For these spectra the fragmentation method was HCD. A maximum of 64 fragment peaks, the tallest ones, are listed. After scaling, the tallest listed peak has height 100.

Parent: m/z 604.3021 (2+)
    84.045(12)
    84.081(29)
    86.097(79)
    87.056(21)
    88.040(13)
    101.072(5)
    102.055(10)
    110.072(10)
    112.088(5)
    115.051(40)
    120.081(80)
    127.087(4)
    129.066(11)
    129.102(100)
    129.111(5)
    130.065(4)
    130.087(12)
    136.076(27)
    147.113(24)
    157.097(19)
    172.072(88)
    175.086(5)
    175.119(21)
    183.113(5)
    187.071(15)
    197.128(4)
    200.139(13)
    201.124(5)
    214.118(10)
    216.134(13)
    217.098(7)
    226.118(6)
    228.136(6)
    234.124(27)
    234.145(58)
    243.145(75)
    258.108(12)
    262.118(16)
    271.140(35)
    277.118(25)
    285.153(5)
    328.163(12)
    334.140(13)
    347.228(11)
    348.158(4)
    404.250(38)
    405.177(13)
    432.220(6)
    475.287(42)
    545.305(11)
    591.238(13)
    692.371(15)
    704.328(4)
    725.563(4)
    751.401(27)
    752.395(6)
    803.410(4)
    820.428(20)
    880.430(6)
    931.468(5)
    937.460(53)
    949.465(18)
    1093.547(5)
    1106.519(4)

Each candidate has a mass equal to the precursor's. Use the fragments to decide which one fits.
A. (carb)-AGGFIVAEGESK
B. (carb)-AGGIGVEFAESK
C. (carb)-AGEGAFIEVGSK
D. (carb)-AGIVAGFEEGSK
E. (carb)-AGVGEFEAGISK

(carb)-AGVGEFEAGISK, choice E.

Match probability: 0.99
Peaks accounted for: 147.113 y1, 234.145 y2, 347.228 y3, 404.250 y4, 475.287 y5, 751.401 y7, 880.430 y8, 937.460 y9, 1093.547 y11, 115.051 b1, 172.072 b2, 271.140 b3, 328.163 b4, 129.102 y1-H2O, 130.087 y1-NH3, 216.134 y2-H2O, 87.056 a1, 243.145 a3, 101.072 int. AG-CO, 129.066 int. AG, 157.097 int. GV, 183.113 int. IS-H2O, 187.071 int. GE, 201.124 int. IS, 214.118 int. GVG, 258.108 int. EAG, 277.118 int. EF, 334.140 int. GEF, 348.158 int. FEA, 405.177 int. FEAG, 84.045 imm(E-H2O), 84.081 imm(K-NH3), 86.097 imm(L/I), 102.055 imm(E), 120.081 imm(F)